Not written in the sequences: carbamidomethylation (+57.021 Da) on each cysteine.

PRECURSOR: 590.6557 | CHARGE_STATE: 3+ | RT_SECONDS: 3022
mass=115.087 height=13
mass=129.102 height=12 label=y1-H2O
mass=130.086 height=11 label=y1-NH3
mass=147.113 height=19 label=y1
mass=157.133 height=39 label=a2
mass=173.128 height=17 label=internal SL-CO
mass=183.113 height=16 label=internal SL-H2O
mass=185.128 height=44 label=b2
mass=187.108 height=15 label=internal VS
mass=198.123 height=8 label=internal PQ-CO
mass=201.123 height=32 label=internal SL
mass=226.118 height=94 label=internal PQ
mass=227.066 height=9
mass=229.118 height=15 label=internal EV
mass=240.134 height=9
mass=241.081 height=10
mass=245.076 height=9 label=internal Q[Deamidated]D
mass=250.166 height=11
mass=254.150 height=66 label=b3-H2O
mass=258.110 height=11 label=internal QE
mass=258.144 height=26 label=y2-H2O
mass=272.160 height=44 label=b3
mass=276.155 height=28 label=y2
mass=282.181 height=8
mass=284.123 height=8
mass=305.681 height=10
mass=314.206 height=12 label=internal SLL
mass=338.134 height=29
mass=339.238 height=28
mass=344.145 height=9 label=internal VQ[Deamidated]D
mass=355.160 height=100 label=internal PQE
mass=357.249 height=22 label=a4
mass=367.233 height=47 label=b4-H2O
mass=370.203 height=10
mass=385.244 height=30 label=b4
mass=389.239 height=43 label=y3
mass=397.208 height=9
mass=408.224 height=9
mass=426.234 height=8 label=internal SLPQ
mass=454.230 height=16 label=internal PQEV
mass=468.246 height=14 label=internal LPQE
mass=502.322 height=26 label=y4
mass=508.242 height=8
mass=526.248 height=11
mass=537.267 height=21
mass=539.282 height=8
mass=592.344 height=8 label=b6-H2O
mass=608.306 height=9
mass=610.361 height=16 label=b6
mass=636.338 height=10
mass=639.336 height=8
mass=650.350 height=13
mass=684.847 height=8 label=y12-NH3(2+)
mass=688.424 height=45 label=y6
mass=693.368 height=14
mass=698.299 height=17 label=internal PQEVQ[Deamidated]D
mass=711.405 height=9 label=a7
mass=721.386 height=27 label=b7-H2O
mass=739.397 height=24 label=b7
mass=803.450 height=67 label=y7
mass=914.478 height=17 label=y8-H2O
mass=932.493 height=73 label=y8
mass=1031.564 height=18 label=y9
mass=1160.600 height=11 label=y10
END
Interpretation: IASLPQEVQ[Deamidated]DVSLLEK
Reliability: 99%
Modifications: deamidation on Q9
Precursor error: -0.3 ppm
Explained intensity: 82%
Cleavages seen: 12 of 15
From protein: Regulation of nuclear pre-mRNA domain-containing protein 1B (RPRD1B, Q9NQG5)
Position in protein: 201-216
Species: Homo sapiens
Neutral mass: 1768.945 Da

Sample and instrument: In terms of species, the sample is from Homo sapiens. Protease used: trypsin. Fragmentation was carried out by HCD.